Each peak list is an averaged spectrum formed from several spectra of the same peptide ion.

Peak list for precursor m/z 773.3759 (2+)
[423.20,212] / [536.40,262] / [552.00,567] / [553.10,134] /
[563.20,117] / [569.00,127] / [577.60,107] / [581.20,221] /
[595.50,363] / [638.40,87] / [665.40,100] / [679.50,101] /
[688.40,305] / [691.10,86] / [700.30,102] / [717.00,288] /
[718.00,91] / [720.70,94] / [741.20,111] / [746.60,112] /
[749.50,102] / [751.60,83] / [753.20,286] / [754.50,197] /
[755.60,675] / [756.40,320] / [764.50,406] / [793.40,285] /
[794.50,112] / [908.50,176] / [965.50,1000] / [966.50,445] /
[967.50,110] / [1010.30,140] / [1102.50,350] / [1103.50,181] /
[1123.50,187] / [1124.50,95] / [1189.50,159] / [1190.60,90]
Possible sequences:
#1 LGWSHGDQEIFTR (prob. 99%)
Modifications: none
Elemental formula: C69H100N20O21
Theoretical neutral mass: 1544.7372 Da
Matched intensity: 72%
Bond coverage: 10 of 12
Taxon: Escherichia coli
Order taken from the database: F11-R13
Peak annotations: 423.20 y_3, 536.40 y_4, 552.00 y_9++, 563.20 b_5-H2O, 581.20 b_5, 595.50 y_10++, 638.40 b_6, 665.40 y_5, 688.40 y_11++, 717.00 y_12++, 753.20 b_7, 764.50 precursor-H2O++, 793.40 y_6, 794.50 y_6 isotope, 908.50 y_7, 965.50 y_8, 966.50 y_8 isotope, 1010.30 b_9, 1102.50 y_9, 1103.50 y_9 isotope, 1123.50 b_10, 1124.50 b_10 isotope, 1189.50 y_10, 1190.60 y_10 isotope

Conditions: The sample was taken from Escherichia coli. Precursors were fragmented using CID. MS2 resolution: low (0.5 m/z tolerance).